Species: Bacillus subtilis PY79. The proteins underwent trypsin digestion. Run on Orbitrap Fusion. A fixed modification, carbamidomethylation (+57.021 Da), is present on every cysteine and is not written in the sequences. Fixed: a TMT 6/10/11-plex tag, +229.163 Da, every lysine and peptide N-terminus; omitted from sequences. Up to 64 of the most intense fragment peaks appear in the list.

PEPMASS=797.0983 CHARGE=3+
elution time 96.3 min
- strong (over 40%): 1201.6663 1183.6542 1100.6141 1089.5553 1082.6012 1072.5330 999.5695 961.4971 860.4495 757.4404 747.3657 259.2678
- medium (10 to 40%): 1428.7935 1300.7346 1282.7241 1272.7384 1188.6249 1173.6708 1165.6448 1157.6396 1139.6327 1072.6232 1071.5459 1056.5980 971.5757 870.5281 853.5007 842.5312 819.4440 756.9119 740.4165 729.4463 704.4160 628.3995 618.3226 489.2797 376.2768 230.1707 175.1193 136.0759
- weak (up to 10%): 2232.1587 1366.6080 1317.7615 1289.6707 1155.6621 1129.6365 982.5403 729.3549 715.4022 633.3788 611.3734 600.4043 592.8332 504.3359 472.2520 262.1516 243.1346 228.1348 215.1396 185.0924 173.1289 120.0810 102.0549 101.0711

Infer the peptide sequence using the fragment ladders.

The precursor ion at m/z 797.0983 carries charge 3+, so its neutral mass is 2388.273 Da.

y ladder, read from the C-terminal end, beginning with water plus a proton (19.018):
y1 175.1193: +156.1015 = R
y2 262.1516: +87.0323 = S
y4 489.2797: +227.1281 = possibly A + R, or L/I + N, or Q + V
y5 618.3226: +129.0429 = E
y6 747.3657: +129.0431 = E
y7 860.4495: +113.0838 = L/I
y8 961.4971: +101.0476 = T
y9 1089.5553: +128.0582 = Q
y10 1188.6249: +99.0696 = V
y11 1289.6707: +101.0458 = T
Last y ion to whole peptide (MH+): 1099.61 = an unassigned stretch

b series, read from the N-terminus, beginning at a proton (1.007):
b ion 628.3995: +627.3922 = an unassigned stretch
b ion 757.4404: +129.0409 = E
b ion 870.5281: +113.0877 = L/I
b ion 999.5695: +129.0414 = E
b ion 1100.6141: +101.0446 = T
b ion 1201.6663: +101.0522 = T
b ion 1300.7346: +99.0683 = V
b ion 1428.7935: +128.0589 = Q

That gives <gap 627.3922>ELETTVQTLEE<gap 227.1281>SR; these steps do not settle the rest. L stands for leucine or isoleucine, which have the same mass.

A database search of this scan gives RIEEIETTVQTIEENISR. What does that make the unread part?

The gap of 627.3922 is (+229.16)-RIE, calculated 627.391.
The gap of 227.1281 is NI, calculated 227.127.
Calculated mass 2388.270 Da; observed 2388.273 Da.

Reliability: confident
Marked peaks: y1 at 175.1193, y2 at 262.1516, y4 at 489.2797, y5 at 618.3226, y6 at 747.3657, y7 at 860.4495, y8 at 961.4971, y9 at 1089.5553, y10 at 1188.6249, y11 at 1289.6707, b3 at 628.3995, b4 at 757.4404, b5 at 870.5281, b6 at 999.5695, b7 at 1100.6141, b8 at 1201.6663, b9 at 1300.7346, b10 at 1428.7935, y4-NH3 at 472.2520, y6-H2O at 729.3549, y9-H2O at 1071.5459, y9-NH3 at 1072.5330, b3-NH3 at 611.3734, b4-NH3 at 740.4165, b5-NH3 at 853.5007, b6-NH3 at 982.5403, b7-H2O at 1082.6012, b8-H2O at 1183.6542, b9-H2O at 1282.7241, b11-NH3^2 at 756.9119, a3 at 600.4043, a4 at 729.4463, a5 at 842.5312, a6 at 971.5757, a7 at 1072.6232, a8 at 1173.6708, a9 at 1272.7384, int. TI at 215.1396, int. VQ at 228.1348, int. IE at 243.1346, Q immonium at 101.0711, E immonium at 102.0549, cleaved tag at 230.1707